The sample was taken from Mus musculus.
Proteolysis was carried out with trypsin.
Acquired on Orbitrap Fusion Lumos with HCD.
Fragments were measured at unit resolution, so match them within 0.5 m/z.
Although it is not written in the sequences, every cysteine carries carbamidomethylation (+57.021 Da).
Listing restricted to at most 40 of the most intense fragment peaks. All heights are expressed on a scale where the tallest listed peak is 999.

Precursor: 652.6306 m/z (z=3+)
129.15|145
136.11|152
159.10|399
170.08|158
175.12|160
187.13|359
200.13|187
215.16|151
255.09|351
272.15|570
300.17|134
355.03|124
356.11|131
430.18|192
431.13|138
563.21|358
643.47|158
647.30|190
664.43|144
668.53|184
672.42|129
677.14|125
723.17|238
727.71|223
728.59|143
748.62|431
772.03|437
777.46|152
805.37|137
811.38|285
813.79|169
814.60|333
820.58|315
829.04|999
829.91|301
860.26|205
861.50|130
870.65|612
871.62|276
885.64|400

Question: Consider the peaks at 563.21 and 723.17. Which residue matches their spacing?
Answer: Gap of 159.96 observed, consistent with residue mass 160.03 for cysteine (C) with carbamidomethylation.

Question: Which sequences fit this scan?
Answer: WLNAQQVQQHCPMCR, 99%

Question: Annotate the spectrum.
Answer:
m/z 829.04: y13(2+)
m/z 272.15: a2
m/z 772.03: y12(2+)
m/z 885.64: y14(2+)
m/z 159.10: immonium W
m/z 563.21: y4
m/z 811.38: b13(2+)
m/z 723.17: y5
m/z 860.26: y6
m/z 175.12: y1
m/z 300.17: b2
m/z 672.42: y10(2+)

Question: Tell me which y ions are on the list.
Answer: y1, y4, y5, y6, y10, y12, y13 and y14.

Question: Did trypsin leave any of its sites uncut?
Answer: Missed cleavages: none.

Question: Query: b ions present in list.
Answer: b2 and b13.

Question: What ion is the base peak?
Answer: The peak at m/z 829.04 is the ion y13(2+), which here means the last 13 residues (NAQQVQQHCPMCR), charge 2+.